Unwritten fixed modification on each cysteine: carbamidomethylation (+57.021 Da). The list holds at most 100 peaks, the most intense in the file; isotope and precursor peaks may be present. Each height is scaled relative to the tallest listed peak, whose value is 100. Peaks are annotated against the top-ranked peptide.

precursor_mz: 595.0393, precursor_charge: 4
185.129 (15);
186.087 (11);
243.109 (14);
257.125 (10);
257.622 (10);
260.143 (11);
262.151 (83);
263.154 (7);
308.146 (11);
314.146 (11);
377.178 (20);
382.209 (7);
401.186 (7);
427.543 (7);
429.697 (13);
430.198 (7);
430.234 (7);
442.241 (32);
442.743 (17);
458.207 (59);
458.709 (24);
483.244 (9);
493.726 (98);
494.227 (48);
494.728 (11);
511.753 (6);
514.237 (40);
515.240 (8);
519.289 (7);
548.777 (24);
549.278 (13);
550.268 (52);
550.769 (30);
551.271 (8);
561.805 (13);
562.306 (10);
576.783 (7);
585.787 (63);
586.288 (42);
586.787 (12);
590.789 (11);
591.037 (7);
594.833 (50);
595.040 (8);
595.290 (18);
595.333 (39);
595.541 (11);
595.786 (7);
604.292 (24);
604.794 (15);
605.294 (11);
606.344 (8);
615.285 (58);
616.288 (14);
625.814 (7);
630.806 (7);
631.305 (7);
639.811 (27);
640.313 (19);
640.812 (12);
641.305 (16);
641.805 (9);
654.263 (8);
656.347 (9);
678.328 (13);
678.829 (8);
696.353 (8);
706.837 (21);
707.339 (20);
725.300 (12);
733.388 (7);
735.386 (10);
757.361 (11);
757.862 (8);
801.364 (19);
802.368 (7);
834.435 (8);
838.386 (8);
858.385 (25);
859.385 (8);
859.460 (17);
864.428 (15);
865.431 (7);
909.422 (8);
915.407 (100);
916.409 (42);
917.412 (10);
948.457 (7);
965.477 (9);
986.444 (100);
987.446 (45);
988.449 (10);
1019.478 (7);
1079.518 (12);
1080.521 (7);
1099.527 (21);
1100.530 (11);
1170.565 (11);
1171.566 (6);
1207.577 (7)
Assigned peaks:
262.15,y2 +SR
377.18,y3 +D
514.24,y4 +H
257.62,y4 2+
615.29,y5 +T
308.15,y5 2+
801.36,y6 +W
401.19,y6 2+
858.39,y7 +G
429.70,y7 2+
915.41,y8 +G
458.21,y8 2+
986.44,y9 +A
493.73,y9 2+
1099.53,y10 +L
550.27,y10 2+
1170.57,y11 +A
585.79,y11 2+
678.33,y13 2+ +GQ
706.84,y14 2+ +G
757.36,y15 2+ +T
260.14,b2 +MK
606.34,b5 +KFA
735.39,b6 +E
864.43,b7 +E
965.48,b8 +T
483.24,b8 2+
511.75,b9 2+ +G
1079.52,b10 +G
1207.58,b11 +Q
604.29,b11 2+
639.81,b12 2+ +A
696.35,b13 2+ +L
576.78,y11-H2O 2+
641.31,y12-NH3 2+
948.46,b8-NH3
630.81,b12-H2O 2+
631.31,b12-NH3 2+
590.79,precursor-NH3 4+
595.04,precursor 4+
185.13,internal AL
186.09,internal GQ
243.11,internal GGQ
257.13,internal GQA
314.15,internal GGQA
263.15,y2 isotope
430.20,y7 2+ isotope
458.71,y8 2+ isotope
494.23,y9 2+ isotope
494.73,y9 2+ 2nd isotope
515.24,y4 isotope
550.77,y10 2+ isotope
551.27,y10 2+ 2nd isotope
586.29,y11 2+ isotope
586.79,y11 2+ 2nd isotope
591.04,precursor-NH3 4+ isotope
595.29,precursor 4+ isotope
595.54,precursor 4+ 2nd isotope
595.79,precursor 4+ 3rd isotope
604.79,b11 2+ isotope
605.29,b11 2+ 2nd isotope
616.29,y5 isotope
640.31,b12 2+ isotope
640.81,b12 2+ 2nd isotope
641.81,y12-NH3 2+ isotope
678.83,y13 2+ isotope
707.34,y14 2+ isotope
757.86,y15 2+ isotope
802.37,y6 isotope
859.39,y7 isotope
865.43,b7 isotope
916.41,y8 isotope
917.41,y8 2nd isotope
987.45,y9 isotope
988.45,y9 2nd isotope
1080.52,b10 isotope
1100.53,y10 isotope
1171.57,y11 isotope
Suggested sequence: MKKFAEETGGQALAGGWTHDSR, probability 99%
Calculated mass: 2376.1281 Da; Matched intensity: 84%; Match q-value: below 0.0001; Protein match: NADH dehydrogenase [ubiquinone] flavoprotein 1, mitochondrial (CTHT_0040970, G0SA46); Order not shown by the fragments: M1-K2, K3-A5, S21-R22

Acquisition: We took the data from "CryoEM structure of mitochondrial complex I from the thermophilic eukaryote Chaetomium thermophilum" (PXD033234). The material is from Thermochaetoides thermophila. Experimental condition: material: purified mitochondrial complex I. Peptides were generated by digestion with trypsin. The instrument in this experiment was Orbitrap Fusion Lumos; ions were fragmented by HCD.